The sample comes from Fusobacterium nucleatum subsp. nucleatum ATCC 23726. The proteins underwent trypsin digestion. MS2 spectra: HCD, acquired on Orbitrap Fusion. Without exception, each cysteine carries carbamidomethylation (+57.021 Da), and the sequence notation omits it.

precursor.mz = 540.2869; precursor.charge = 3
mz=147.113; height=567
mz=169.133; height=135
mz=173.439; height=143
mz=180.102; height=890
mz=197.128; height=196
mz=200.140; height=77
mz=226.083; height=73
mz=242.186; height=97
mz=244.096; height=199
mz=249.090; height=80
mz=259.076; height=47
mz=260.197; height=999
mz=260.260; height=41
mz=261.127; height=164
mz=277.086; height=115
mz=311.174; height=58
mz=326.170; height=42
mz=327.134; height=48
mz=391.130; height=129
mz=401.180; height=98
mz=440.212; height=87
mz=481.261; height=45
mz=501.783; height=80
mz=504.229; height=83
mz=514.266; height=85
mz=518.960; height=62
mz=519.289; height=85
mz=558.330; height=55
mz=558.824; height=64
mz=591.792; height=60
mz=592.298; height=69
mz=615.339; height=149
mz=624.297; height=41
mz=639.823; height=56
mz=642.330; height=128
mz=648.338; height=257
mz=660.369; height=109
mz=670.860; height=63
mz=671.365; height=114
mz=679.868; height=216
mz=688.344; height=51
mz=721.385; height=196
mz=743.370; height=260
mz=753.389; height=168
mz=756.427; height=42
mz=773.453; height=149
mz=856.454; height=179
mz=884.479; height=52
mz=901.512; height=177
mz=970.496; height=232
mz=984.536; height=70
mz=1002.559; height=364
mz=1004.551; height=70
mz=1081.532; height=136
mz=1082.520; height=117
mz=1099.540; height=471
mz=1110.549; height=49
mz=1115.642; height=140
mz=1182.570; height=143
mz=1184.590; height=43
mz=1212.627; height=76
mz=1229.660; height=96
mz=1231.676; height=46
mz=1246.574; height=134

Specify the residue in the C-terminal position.
Lysine (K)

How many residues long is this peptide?
The peptide is 13 residues long.

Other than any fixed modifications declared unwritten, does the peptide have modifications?
The answer is yes: oxidation on M2.

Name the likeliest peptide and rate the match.
1) IM[+15.9949]ENLTQIREDIK: 99%

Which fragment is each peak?
y2 260.20
y1 147.11
y8 1002.56
y11++ 679.87
b2-CH4SO 197.13
y12-CH4SO++ 721.39
y7 901.51
y12++ 753.39
b2 261.13
y6 773.45
y9 1115.64
int(M[+15.9949]EN) 391.13
y5 660.37
int(RED) 401.18
y2-H2O 242.19
b4-CH4SO 440.21
int(IRED) 514.27
y8++ 501.78
y11-H2O++ 670.86
y9++ 558.33
y7-NH3 884.48
y6-NH3 756.43
b3-CH4SO 326.17

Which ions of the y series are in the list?
y1, y2, y5, y6, y7, y8, y9, y11 and y12.

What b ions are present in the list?
b2.

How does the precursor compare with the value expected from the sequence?
Theoretical m/z 540.2871; mass error -0.5 ppm.

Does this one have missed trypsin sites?
Total missed: 1 (after R9).